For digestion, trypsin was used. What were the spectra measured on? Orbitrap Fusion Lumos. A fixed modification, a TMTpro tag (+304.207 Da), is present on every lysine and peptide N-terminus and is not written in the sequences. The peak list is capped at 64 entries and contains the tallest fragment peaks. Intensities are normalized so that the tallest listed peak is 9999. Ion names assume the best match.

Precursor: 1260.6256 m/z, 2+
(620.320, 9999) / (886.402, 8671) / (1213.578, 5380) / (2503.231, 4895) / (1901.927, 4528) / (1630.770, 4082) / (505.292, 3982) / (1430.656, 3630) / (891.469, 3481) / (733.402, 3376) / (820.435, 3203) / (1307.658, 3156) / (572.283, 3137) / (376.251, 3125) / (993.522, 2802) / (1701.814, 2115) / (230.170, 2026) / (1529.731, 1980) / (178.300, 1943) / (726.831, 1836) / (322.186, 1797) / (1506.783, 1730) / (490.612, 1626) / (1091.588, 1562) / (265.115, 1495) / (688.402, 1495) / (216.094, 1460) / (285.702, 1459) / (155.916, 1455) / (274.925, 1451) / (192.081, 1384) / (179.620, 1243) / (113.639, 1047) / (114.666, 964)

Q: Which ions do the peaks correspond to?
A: y2 +FR = 322.186, y4 +YS = 572.283, y7 +GQE = 886.402, y10 +VVE = 1213.578, b1 +A = 376.251, b2 +E = 505.292, b3 +D = 620.320, b4 +L = 733.402, b5 +S = 820.435, b6 +A = 891.469, b8 +TV = 1091.588, b10 +TD = 1307.658

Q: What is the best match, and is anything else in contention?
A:
- AEDLSATVTDVVEGQEYSFR, probability 99%

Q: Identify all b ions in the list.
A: b1, b2, b3, b4, b5, b6, b8 and b10.

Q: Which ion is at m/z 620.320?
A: At m/z 620.320 the ion is b3, which denotes the first 3 residues (AED), charge 1+.